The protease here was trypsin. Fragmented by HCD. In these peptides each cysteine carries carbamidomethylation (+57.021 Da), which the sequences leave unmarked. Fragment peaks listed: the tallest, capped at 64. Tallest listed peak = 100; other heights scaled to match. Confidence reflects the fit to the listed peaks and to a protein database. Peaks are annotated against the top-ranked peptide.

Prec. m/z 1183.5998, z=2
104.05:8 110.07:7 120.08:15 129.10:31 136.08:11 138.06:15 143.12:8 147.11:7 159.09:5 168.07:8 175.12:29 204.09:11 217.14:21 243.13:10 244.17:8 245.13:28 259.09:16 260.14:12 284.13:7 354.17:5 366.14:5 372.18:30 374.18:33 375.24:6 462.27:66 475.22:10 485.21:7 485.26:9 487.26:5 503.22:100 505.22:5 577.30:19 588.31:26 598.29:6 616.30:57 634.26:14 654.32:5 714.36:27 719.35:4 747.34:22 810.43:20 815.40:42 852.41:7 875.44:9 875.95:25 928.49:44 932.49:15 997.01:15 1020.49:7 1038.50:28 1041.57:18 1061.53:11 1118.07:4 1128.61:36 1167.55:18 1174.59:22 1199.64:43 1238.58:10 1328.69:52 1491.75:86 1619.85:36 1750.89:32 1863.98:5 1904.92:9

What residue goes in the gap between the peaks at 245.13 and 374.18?
The two peaks differ by 129.05; this matches glutamate (E), residue mass 129.04.

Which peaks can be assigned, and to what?
b4 at 503.22, y13 at 1491.75, y4 at 462.27, b5 at 616.30, y12 at 1328.69, y8 at 928.49, y11 at 1199.64, y7 at 815.40, y10 at 1128.61, y14 at 1619.85, b3 at 374.18, y15 at 1750.89, int LEE at 372.18, y1 at 175.12, b8 at 1038.50, b2 at 245.13, y6 at 714.36, a5 at 588.31, y15++ at 875.95, b6 at 747.34, precursor-H2O++ at 1174.59, a2 at 217.14, y14++ at 810.43, y5 at 577.30, y9 at 1041.57, b9 at 1167.55, int EE at 259.09, y17++ at 997.01, y16++ at 932.49, int MK at 260.14, imm Y at 136.08, y18++ at 1061.53, a4 at 475.22, b10 at 1238.58, int LE at 243.13, b16 at 1904.92, int LEEI at 485.26, b7 at 875.44, imm M at 104.05, b8-H2O at 1020.49, b4-H2O at 485.21, imm H at 110.07, y3 at 375.24, b5-H2O at 598.29, int LEE-H2O at 354.17, y16 at 1863.98, a6 at 719.35, y19++ at 1118.07

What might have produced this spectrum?
  MLEEIMKYEASILTHDSSIR (prob. 99%)

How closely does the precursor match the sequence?
A theoretical m/z of 1183.5902 puts the error at +8.1 ppm.

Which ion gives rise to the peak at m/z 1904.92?
The ion b16 gives the peak at m/z 1904.92; it corresponds to the first 16 residues (MLEEIMKYEASILTHD), charge 1+.